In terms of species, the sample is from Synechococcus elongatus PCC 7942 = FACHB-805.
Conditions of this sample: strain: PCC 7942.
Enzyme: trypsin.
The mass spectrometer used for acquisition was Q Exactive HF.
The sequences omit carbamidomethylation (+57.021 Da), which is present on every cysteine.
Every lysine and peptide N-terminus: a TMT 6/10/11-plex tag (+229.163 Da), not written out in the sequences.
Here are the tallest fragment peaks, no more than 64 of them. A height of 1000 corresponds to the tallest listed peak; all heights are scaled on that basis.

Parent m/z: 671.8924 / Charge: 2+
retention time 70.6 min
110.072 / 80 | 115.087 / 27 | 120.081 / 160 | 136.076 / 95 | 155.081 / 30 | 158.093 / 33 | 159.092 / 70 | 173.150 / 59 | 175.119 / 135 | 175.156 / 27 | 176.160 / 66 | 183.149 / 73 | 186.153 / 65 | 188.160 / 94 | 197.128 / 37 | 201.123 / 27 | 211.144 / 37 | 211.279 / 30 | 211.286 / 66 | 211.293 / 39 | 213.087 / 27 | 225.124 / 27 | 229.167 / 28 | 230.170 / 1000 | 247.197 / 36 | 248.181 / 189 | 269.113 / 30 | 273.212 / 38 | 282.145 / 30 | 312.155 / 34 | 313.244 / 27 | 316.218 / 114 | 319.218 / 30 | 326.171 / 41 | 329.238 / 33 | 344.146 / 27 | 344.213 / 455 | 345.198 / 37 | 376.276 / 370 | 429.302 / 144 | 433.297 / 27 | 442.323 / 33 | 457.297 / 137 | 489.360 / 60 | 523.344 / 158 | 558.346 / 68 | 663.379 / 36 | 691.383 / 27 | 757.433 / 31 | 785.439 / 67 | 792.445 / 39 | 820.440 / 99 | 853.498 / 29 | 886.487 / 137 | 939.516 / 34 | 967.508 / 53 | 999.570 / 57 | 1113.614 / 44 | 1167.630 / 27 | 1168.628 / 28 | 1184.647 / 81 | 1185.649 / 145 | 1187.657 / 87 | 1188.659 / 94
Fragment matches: y1 +K at 376.276, y2 +F at 523.344, y4 +DF at 785.439, y5 +T at 886.487, y6 +I at 999.570, b1 +N at 344.213, b2 +I at 457.297, b3 +T at 558.346, b5 +DF at 820.440, b6 +F at 967.508, a1 at 316.218, a2 at 429.302, a5 at 792.445, a6 at 939.516, precursor-NH3++ at 663.379, immonium F at 120.081, cleaved tag at 230.170
First choice: NITDFFK
Probability: 99%
Other contenders: none
Modifications: only the fixed ones; Molecular formula: C58[13C]8H101N11[15N]2O16; Precursor error: +0.3 ppm; Matched intensity: 56%; Bonds covered: 5 of 6; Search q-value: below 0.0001; Species: Synechococcus sp.; Precursor neutral mass: 1341.770 Da